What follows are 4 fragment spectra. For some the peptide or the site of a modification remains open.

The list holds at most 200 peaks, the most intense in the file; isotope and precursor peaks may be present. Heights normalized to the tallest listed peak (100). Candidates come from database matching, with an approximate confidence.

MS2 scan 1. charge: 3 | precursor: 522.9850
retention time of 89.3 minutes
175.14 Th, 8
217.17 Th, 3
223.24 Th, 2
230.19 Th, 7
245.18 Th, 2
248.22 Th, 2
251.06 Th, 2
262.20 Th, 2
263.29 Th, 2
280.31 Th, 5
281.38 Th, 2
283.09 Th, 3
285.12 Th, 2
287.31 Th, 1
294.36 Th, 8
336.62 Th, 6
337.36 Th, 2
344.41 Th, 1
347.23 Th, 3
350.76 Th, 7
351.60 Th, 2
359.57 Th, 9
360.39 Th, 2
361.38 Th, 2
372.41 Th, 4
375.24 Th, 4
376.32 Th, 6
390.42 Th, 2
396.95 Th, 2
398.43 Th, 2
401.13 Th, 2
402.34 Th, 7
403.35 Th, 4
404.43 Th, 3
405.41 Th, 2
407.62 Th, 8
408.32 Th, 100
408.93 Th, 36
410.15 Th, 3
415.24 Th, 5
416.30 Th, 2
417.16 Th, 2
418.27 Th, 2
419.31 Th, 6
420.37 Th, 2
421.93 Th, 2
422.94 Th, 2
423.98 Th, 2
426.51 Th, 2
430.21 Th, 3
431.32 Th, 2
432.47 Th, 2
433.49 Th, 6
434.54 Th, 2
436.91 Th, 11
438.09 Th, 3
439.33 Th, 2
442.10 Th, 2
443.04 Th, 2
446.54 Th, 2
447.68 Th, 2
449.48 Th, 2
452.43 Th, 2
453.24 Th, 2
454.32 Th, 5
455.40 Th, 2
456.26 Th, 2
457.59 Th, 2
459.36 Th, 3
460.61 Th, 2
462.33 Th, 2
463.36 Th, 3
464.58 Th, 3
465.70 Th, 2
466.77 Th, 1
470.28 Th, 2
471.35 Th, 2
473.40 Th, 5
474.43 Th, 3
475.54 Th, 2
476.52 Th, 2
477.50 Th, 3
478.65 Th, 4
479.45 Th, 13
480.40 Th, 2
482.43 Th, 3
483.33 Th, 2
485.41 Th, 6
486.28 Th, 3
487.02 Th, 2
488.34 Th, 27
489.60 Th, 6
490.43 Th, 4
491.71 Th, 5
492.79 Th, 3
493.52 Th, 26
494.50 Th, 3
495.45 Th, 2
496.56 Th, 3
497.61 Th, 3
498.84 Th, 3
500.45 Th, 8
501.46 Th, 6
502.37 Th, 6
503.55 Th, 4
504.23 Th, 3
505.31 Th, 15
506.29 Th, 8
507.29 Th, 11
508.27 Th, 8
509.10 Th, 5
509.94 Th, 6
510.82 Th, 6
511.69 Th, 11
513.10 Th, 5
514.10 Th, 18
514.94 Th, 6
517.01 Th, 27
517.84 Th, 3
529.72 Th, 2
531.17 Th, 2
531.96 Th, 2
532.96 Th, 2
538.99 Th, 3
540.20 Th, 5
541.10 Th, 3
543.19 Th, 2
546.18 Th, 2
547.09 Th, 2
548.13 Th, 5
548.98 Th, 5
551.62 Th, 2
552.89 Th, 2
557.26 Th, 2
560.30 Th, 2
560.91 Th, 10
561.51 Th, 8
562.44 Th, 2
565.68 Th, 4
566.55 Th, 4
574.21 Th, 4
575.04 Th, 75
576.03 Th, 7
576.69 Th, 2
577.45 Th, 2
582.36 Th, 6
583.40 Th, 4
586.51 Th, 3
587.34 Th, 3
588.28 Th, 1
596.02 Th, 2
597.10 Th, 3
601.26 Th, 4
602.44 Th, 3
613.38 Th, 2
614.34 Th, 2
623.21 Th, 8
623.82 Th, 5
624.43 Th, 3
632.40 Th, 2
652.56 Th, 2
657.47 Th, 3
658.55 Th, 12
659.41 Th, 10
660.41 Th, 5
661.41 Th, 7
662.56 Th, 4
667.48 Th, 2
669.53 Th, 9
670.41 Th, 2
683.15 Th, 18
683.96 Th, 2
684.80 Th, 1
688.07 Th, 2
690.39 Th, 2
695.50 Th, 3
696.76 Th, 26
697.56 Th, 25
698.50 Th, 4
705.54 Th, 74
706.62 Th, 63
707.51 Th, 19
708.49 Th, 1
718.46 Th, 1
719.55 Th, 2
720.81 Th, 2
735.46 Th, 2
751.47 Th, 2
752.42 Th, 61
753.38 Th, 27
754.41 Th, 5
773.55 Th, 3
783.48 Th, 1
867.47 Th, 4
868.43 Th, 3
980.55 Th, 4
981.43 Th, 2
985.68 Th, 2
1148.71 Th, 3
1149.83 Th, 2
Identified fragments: 175.14 -> y1; 419.31 -> y3; 582.36 -> y4; 752.42 -> y6; 867.47 -> y7; 980.55 -> y8; 408.32 -> b3^2+; 436.91 -> b4^2+; 985.68 -> b5; 493.52 -> b5^2+; 1148.71 -> b6; 575.04 -> b6^2+; 696.76 -> b8^2+; 517.01 -> prec-H2O^3+; 420.37 -> y3 isotope; 753.38 -> y6 isotope; 868.43 -> y7 isotope; 981.43 -> y8 isotope; 1149.83 -> b6 isotope
Putative peptide: [TMT6plex]-K[TMT6plex]LN[Deamidated]GLYPFR
Confidence: 0.99
Other contenders: nothing close
Protein: Plasminogen activator inhibitor 2 (SERPINB2, P05120)
Species: Homo sapiens
Precursor neutral mass: 1565.933 Da

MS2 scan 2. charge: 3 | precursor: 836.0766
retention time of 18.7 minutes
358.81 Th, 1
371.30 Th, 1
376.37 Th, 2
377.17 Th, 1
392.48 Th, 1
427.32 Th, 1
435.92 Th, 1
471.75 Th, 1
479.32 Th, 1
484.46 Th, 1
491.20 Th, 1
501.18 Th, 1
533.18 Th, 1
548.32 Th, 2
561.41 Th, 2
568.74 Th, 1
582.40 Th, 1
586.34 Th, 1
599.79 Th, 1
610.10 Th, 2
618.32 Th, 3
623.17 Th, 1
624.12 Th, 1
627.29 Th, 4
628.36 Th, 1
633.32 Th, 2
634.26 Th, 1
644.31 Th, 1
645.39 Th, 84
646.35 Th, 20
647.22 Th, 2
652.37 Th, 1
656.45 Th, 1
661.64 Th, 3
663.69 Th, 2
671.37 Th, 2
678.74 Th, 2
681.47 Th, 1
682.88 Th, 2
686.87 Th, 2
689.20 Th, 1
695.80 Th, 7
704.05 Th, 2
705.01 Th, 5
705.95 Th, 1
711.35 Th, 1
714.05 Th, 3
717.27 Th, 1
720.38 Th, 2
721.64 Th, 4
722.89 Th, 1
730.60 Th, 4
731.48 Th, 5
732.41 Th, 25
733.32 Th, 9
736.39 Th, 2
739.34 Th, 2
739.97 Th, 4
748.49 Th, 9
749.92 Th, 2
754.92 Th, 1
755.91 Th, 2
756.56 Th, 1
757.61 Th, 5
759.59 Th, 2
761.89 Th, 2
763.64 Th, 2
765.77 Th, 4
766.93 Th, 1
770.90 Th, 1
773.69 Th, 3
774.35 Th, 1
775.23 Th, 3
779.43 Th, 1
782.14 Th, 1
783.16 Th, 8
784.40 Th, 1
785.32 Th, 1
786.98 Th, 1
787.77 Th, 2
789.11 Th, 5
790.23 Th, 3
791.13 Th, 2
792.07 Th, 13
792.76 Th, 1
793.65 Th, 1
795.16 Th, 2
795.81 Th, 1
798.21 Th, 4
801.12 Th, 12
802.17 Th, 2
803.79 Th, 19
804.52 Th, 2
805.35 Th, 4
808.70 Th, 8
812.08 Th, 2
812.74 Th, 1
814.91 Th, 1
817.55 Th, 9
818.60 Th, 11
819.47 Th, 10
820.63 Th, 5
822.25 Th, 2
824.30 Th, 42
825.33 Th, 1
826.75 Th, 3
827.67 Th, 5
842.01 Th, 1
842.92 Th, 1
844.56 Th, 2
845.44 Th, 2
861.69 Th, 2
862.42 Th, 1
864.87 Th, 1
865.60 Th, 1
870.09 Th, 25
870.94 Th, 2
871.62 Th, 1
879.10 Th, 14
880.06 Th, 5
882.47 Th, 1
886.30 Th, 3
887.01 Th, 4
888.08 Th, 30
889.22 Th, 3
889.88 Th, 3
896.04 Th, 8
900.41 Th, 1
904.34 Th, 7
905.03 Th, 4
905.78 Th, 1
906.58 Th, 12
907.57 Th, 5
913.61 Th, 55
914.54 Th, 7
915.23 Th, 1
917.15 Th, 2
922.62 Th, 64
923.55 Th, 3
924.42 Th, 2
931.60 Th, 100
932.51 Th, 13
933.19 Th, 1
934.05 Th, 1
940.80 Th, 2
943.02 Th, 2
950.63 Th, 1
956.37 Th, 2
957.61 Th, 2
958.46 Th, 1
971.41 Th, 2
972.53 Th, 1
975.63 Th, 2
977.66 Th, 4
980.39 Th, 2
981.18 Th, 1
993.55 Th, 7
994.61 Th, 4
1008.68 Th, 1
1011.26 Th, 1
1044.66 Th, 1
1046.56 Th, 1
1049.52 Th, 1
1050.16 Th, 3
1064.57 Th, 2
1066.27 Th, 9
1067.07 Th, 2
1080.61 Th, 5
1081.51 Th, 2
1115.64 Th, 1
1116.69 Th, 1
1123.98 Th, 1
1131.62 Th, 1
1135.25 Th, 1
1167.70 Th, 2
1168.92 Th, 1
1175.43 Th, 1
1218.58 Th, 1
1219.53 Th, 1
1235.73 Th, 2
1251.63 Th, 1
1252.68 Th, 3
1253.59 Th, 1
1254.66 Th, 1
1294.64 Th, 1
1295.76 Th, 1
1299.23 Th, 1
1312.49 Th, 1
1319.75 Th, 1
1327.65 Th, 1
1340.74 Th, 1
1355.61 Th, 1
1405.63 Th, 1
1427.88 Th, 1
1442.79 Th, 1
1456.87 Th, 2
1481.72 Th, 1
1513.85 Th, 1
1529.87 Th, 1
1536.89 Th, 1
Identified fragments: 376.37 -> y1; 645.39 -> y4; 732.41 -> y5; 906.58 -> y7; 993.55 -> y8; 1080.61 -> y9; 977.66 -> b8; 1252.68 -> b11; 714.05 -> b13^2+; 757.61 -> b14^2+; 801.12 -> b15^2+; 888.08 -> b17^2+; 931.60 -> b18^2+; 748.49 -> b14-H2O^2+; 792.07 -> b15-H2O^2+; 879.10 -> b17-H2O^2+; 922.62 -> b18-H2O^2+; 1066.27 -> b21^2+ or y21-H2O^2+; 646.35 -> y4 isotope; 733.32 -> y5 isotope; 907.57 -> y7 isotope; 994.61 -> y8 isotope; 1081.51 -> y9 isotope; 1253.59 -> b11 isotope
Putative peptide: K[TMT6plex]DSGSSSVSSTSSSSSSSPGDK[TMT6plex]
Confidence: 0.85
Other contenders: [TMT6plex]-KDSGSSSVSSTSSSSSSSPGDK[TMT6plex] (0.15)
These differ only in where the modification sits.
Protein: Zinc finger protein 703 (ZNF703, Q9H7S9)
Species: Homo sapiens
Precursor neutral mass: 2505.208 Da

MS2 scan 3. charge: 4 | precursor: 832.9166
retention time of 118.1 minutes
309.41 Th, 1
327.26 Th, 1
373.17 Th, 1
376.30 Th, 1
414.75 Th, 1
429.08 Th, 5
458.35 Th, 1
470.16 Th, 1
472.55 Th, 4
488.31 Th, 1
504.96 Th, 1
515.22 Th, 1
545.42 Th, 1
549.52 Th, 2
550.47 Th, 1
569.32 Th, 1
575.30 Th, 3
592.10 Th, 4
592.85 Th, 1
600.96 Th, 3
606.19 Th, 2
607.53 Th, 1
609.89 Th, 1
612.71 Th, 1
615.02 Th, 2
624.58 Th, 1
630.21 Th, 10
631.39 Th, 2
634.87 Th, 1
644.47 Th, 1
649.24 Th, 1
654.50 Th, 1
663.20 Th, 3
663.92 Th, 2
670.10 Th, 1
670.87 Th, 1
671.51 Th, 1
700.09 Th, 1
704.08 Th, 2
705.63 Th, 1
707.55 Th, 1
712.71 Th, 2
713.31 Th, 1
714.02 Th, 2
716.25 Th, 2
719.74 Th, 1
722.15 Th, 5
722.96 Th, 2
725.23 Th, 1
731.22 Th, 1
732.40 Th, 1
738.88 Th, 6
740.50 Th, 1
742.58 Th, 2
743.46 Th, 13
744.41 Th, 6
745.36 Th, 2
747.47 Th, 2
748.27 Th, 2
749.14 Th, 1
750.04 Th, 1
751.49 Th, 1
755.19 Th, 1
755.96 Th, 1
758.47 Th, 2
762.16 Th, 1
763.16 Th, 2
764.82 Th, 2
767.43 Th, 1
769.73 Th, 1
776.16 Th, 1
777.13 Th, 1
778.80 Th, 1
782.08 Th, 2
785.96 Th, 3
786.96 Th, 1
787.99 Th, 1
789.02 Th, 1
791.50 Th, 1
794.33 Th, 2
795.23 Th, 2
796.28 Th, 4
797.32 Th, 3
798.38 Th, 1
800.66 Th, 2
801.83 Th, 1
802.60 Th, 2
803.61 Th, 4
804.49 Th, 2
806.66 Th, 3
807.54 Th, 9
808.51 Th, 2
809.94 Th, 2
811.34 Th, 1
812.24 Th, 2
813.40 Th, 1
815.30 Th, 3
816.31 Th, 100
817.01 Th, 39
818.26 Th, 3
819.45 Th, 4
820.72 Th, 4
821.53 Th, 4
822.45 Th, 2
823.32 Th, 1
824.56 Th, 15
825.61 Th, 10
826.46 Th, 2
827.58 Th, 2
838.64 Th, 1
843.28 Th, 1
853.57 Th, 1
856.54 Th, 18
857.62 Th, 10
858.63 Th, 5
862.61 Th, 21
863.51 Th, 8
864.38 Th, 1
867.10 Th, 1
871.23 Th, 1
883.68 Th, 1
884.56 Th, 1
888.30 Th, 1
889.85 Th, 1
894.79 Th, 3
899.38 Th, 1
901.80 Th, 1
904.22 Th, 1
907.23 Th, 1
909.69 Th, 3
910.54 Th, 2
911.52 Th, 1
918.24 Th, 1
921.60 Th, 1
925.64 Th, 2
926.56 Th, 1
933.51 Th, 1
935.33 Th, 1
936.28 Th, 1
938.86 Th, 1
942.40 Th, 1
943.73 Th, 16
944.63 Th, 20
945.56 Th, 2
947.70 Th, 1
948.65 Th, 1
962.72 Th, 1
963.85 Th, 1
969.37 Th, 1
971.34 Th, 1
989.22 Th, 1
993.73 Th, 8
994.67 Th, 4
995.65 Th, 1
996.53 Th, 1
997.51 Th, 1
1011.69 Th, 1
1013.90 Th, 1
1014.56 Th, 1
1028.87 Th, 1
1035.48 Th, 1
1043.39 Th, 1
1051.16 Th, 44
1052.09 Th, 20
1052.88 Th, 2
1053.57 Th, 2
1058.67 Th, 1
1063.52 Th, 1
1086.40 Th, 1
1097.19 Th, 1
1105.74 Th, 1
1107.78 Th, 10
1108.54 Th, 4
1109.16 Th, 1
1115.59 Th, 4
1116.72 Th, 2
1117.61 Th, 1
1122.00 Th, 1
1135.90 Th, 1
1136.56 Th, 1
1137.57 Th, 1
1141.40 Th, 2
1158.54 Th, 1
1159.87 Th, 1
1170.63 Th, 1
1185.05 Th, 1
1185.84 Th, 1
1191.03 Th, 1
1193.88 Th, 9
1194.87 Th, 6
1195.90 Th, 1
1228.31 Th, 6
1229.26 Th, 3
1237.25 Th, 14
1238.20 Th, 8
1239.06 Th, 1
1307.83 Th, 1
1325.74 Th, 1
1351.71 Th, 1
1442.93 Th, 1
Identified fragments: 1141.40 -> y9; 862.61 -> y12^2+; 993.73 -> y14^2+; 1051.16 -> y15^2+; 1107.78 -> y16^2+; 1193.88 -> y18^2+; 1237.25 -> y19^2+; 630.21 -> b4; 743.46 -> b5; 856.54 -> b6; 1115.59 -> b9; 722.15 -> b12^2+; 803.61 -> b13^2+; 943.73 -> b7 or y13^2+; 631.39 -> b4 isotope; 744.41 -> b5 isotope; 857.62 -> b6 isotope; 1116.72 -> b9 isotope
Putative peptide: [TMT6plex]-ITADLLSN[Deamidated]GIDVYPQK[TMT6plex]EFDEDSEDR
Confidence: 0.60
Other contenders: nothing close
Precursor neutral mass: 3327.637 Da

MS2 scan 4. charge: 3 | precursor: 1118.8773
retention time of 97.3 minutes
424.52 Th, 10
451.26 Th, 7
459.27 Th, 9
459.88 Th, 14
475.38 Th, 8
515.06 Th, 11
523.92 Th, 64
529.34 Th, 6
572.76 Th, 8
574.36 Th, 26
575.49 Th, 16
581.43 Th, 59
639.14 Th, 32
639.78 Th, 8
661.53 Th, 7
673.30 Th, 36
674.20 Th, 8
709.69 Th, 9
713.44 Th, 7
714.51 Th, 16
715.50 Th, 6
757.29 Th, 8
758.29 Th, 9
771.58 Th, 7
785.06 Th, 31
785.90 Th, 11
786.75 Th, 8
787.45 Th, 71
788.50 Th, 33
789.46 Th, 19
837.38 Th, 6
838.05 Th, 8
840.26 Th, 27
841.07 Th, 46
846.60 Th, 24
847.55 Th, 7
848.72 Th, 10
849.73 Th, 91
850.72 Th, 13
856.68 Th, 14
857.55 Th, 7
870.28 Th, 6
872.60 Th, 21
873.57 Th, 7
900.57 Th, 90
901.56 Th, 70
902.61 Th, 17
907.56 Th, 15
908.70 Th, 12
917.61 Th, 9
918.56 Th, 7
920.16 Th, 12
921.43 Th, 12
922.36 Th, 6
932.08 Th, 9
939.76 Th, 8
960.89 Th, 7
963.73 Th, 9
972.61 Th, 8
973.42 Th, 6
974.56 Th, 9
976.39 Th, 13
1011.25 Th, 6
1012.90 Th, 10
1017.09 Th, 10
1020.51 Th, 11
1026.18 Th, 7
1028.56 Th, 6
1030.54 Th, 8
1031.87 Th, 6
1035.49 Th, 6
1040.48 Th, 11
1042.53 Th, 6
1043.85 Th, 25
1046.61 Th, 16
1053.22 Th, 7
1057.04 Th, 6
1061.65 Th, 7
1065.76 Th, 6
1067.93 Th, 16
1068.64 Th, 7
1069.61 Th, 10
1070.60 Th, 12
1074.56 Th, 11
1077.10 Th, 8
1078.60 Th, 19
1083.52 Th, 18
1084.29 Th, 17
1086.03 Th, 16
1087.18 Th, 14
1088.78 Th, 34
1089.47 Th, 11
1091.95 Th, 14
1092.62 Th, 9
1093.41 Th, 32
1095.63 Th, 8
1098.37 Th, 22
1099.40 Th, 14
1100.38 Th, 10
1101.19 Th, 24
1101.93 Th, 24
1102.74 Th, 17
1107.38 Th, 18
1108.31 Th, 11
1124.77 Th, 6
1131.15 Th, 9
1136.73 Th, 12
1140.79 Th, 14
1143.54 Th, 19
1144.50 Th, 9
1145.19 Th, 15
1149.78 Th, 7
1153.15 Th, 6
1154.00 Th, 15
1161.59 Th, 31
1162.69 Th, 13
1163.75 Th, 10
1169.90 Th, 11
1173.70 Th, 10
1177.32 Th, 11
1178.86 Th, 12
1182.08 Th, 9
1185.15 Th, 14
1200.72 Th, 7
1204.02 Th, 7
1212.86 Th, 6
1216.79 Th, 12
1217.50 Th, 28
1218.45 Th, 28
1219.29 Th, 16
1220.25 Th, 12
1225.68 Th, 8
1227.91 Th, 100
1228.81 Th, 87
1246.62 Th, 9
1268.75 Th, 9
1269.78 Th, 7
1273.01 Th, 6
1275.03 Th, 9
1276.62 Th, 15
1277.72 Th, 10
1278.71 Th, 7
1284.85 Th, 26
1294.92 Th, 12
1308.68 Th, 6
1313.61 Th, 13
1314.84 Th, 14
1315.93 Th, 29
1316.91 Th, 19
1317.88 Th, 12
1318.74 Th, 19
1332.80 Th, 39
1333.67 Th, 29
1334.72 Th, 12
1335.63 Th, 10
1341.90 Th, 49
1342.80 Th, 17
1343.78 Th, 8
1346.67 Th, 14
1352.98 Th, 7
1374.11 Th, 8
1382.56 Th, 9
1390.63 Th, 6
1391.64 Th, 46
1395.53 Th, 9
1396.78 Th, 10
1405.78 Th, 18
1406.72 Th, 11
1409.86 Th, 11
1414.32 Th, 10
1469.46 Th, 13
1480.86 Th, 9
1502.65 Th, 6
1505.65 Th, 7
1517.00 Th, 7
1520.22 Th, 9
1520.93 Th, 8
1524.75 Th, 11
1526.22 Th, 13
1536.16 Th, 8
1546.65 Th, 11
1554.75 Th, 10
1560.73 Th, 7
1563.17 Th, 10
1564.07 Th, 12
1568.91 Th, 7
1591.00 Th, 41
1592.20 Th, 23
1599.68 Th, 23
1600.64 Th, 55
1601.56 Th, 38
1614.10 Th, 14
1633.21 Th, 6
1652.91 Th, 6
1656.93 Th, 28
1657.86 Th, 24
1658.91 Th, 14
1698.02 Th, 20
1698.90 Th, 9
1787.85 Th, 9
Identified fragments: 661.53 -> y3; 846.60 -> y5; 917.61 -> y6; 1046.61 -> y7; 523.92 -> y7^2+; 1161.59 -> y8; 581.43 -> y8^2+; 1276.62 -> y9; 639.14 -> y9^2+; 1405.78 -> y10; 1568.91 -> y11; 785.06 -> y11^2+; 849.73 -> y12^2+; 963.73 -> y14^2+; 1227.91 -> y19^2+; 1341.90 -> y21^2+; 1391.64 -> y22^2+; 1469.46 -> y24^2+; 475.38 -> b3; 574.36 -> b4; 673.30 -> b5; 1069.61 -> b9; 1140.79 -> b10; 1526.22 -> b24^2+; 1591.00 -> b25^2+; 1028.56 -> y7-H2O; 1088.78 -> b18-H2O^2+; 1143.54 -> y17^2+ or y8-H2O; 674.20 -> b5 isotope; 847.55 -> y5 isotope; 918.56 -> y6 isotope; 1162.69 -> y8 isotope; 1277.72 -> y9 isotope; 1406.72 -> y10 isotope
Putative peptide: [TMT6plex]-STGVVN[Deamidated]IPAAEC[Carbamidomethyl]LDEYEDDEAGQK[TMT6plex]ER
Confidence: 0.65
Other contenders: [TMT6plex]-STGVVNIPAAEC[Carbamidomethyl]LDEYEDDEAGQK[TMT6plex]ER as its M+1 isotope (0.10)
A deamidated peptide is hard to tell from a heavier isotope of the unmodified one.
Precursor neutral mass: 3353.610 Da

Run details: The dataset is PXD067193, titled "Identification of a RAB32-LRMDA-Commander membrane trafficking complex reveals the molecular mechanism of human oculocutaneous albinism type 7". The sample originates from Homo sapiens. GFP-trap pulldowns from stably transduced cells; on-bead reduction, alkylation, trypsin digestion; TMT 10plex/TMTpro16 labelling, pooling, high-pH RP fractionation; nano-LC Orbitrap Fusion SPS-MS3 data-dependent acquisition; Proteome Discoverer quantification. Sample details: material: GFP-trap pulldown from cultured cells; treatment: GFP-trap pull-down; method: TMT 10plex, high-pH fractionated, SPS-MS3, Proteome Discoverer result file. Proteins were digested with trypsin. Frag. method: CID. Fragment tolerance: 0.5 m/z.